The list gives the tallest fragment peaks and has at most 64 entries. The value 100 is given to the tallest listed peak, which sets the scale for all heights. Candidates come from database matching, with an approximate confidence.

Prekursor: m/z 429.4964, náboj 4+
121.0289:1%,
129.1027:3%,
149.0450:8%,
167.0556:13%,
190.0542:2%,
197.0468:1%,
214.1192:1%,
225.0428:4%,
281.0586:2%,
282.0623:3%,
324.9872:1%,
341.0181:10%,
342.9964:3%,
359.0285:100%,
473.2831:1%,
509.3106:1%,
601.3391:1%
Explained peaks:
m/z 190.0542: b1
m/z 473.2831: y4
m/z 509.3106: y13^3+
m/z 601.3391: y5
Proposed peptide: [Acetyl]-M[Oxidation]NAEKLKKLQAQVR
Match probability: 60%
Observed mass: 1713.956 Da

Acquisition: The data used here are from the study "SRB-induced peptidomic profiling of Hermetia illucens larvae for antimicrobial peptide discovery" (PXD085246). The sample originates from Hermetia illucens. Which protease was used? None; the peptides were measured undigested. Acquired on Q Exactive HF-X with HCD.